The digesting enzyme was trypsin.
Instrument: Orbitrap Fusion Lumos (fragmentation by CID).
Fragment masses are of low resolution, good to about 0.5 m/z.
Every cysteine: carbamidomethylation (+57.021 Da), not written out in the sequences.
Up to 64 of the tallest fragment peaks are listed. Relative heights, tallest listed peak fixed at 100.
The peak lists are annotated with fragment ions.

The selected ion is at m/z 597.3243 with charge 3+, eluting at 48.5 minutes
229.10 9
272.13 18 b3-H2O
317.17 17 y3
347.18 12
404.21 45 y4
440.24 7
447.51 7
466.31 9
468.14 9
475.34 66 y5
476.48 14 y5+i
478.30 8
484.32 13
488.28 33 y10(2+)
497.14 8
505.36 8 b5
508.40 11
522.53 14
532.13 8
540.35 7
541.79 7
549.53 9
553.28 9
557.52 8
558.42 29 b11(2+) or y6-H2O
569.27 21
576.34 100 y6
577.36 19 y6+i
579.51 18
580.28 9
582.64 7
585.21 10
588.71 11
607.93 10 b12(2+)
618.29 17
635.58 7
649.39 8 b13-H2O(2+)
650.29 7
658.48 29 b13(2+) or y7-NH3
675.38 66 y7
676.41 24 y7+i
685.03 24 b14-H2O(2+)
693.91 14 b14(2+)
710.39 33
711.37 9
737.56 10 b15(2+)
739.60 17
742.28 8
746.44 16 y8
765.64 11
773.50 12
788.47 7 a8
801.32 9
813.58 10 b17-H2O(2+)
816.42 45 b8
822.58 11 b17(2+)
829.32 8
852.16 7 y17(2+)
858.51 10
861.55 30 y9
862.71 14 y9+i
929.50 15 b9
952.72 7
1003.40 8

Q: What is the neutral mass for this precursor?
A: 1788.951 Da, from (m/z − 1.00728) × 3.

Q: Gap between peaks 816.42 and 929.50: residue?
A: The match is leucine or isoleucine (L/I): gap 113.08, residue mass 113.08.

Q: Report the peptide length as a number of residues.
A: 18 amino acid residues.

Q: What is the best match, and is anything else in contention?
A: SSDSKPTLIDAVTASGLK
Probability correct: 0.99
Alternatives: none in contention

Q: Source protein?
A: Periplasmic solute binding family protein (H641_07637, U1F8E7), residues 119 to 136 (other genes whose proteins hold it: 2).

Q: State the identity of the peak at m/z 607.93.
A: m/z 607.93 is assigned as b12(2+), that is, the first 12 residues (SSDSKPTLIDAV), charge 2+.

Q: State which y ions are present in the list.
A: y3, y4, y5, y6, y7, y8, y9, y10 and y17.

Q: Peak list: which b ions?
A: b5, b8, b9, b12, b14, b15 and b17.